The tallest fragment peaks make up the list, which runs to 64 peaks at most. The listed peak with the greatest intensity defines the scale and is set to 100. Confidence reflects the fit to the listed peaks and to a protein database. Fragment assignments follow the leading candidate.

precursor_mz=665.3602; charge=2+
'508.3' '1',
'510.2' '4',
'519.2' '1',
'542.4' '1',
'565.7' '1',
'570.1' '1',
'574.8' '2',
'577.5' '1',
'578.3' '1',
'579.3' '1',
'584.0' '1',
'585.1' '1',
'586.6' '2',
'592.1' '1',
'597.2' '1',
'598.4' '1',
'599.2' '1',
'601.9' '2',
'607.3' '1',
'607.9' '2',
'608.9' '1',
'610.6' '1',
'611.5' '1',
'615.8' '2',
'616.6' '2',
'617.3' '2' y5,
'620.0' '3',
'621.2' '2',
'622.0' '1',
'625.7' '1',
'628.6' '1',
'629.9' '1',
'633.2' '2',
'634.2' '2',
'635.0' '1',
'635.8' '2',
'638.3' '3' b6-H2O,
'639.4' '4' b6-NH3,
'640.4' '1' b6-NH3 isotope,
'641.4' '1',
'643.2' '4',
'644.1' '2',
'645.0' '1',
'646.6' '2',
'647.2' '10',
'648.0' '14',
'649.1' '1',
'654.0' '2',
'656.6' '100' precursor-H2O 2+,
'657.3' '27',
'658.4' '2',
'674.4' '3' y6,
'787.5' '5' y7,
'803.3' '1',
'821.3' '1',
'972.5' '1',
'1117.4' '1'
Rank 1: QTQGKIGNQVEK (very likely)
Modified residues: none | Chemical formula: C55H96N18O20 | Precursor error: +0.8 ppm | Explained intensity: 49%

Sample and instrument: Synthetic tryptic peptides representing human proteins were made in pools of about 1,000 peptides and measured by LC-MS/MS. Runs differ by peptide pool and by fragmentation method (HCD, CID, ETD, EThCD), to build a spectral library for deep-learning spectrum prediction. Sample details: run type: standard; material: synthetic tryptic peptide pool. Instrument and fragmentation method: Orbitrap Fusion ETD, CID. Fragment m/z values are accurate only to about 0.5. Sample: chemically synthesised peptides.